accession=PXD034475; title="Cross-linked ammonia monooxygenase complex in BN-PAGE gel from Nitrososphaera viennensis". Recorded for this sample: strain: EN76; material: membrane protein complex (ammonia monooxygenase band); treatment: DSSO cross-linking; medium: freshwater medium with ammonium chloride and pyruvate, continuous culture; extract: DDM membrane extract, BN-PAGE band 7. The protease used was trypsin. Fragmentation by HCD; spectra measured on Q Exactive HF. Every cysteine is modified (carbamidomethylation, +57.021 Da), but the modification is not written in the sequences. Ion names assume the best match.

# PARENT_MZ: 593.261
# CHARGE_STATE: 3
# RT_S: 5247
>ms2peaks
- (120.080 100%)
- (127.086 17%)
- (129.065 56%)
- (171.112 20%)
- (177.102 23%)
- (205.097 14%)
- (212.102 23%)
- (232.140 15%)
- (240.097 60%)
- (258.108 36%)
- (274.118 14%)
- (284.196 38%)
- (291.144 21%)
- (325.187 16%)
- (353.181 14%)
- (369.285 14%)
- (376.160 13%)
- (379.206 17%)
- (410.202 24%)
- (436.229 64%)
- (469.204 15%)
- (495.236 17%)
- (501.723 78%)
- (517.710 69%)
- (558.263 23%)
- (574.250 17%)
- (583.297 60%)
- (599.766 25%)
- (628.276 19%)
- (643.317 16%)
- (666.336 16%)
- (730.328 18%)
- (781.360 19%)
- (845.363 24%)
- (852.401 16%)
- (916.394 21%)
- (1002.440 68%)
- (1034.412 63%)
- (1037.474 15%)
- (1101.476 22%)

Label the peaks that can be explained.
y2 +GR 232.140
y3 +F 379.206
y4 +G 436.229
y5 +F 583.297
y6 +M[+15.9949] 730.328
y7 +D 845.363
y8 +A 916.394
y11 +GGA 1101.476
y12^2 +P 599.766
y13^2 +G 628.276
y18^3 574.250
b5 376.160
y6-CH4SO 666.336
y7-CH4SO 781.360
y8-CH4SO 852.401
y11-CH4SO 1037.474
internal GPG 212.102
internal AAD 258.108
internal PGGAAD 469.204
Imm-F 120.080

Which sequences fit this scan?
GGGFGFGPGGAADM[+15.9949]FGFGR
Certainty: firm, 99%
Could also be: nothing close